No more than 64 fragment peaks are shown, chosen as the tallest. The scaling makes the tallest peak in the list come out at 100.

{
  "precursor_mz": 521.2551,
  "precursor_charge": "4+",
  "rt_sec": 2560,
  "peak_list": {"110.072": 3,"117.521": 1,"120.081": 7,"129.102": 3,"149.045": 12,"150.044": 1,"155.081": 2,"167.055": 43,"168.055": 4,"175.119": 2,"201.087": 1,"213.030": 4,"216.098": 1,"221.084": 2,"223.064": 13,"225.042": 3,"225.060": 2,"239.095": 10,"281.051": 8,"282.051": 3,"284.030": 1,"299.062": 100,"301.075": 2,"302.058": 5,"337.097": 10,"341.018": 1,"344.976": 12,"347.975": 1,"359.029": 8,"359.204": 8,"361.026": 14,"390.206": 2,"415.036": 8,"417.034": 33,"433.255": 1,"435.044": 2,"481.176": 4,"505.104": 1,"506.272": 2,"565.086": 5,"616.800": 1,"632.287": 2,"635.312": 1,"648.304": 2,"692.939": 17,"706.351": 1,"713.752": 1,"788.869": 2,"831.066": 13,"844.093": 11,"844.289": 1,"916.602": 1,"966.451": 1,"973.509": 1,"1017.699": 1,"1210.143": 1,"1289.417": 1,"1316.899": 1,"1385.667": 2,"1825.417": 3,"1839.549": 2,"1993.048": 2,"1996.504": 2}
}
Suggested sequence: TNTKESSSHHPGIAEFPSR 0.90
PTMs: none | Elemental formula: C88H136N28O31 | Theoretical neutral mass: 2080.9926 Da | Mass error: -0.6 ppm | Intensity explained: 7% | Cleavages seen: 8 of 18 | From protein: Fibrinogen alpha chain (FGA, P02671) | Taxon: Homo sapiens | Precursor neutral mass: 2080.991 Da
Fragment assignments:
| m/z | ion |
|---|---|
| 175.12 | y1 |
| 359.20 | y3 |
| 506.27 | y4 |
| 635.31 | y5 |
| 706.35 | y6 |
| 973.51 | y9 |
| 216.10 | b2 |
| 632.29 | b12²⁺ |
| 788.87 | b15²⁺ |
| 110.07 | immonium H |
| 120.08 | immonium F |

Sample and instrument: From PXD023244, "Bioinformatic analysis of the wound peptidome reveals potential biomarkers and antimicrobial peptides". The specimen is from Homo sapiens. Sample conditions: material: wound fluid; method: Q Exactive HF-X, label free, data-dependent acquisition. Enzyme: none (no digestion step).